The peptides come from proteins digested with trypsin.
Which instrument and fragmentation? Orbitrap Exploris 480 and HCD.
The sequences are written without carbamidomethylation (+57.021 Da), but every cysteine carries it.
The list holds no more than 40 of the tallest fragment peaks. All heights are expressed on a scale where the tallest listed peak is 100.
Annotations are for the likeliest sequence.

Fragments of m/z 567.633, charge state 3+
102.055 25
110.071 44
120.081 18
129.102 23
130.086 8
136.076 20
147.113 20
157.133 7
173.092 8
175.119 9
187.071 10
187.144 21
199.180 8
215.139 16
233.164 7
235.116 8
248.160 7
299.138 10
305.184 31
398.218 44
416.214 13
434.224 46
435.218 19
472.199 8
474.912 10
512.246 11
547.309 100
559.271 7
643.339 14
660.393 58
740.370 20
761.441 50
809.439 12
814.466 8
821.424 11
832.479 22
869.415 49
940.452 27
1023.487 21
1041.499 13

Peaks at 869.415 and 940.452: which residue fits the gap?
The gap equals 71.037 and corresponds to alanine (A), which has a residue mass of 71.037.

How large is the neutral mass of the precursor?
First m/z − 1.00728, then × 3: 1699.877 Da.

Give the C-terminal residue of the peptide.
K, lysine.

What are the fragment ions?
102.055 immonium E, 110.071 immonium H, 120.081 immonium F, 129.102 y1-H2O, 130.086 y1-NH3, 147.113 y1, 173.092 int(AT), 187.071 int(GE), 187.144 int(TL-CO), 215.139 int(TL), 233.164 a2, 248.160 y2, 305.184 y3, 398.218 b3, 416.214 y4-H2O, 434.224 y4, 512.246 b10-H2O^2, 547.309 y5, 643.339 y13-H2O^2, 660.393 y6, 740.370 b7, 761.441 y7, 814.466 y8-H2O, 832.479 y8, 869.415 b8, 940.452 b9, 1023.487 b10-H2O, 1041.499 b10

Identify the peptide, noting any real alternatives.
#1 LFHPSTGEATLIEGTK (prob. 0.99)

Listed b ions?
b3, b7, b8, b9 and b10.

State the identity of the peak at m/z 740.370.
The annotation at m/z 740.370 is b7, which stands for the first 7 residues (LFHPSTG), charge 1+.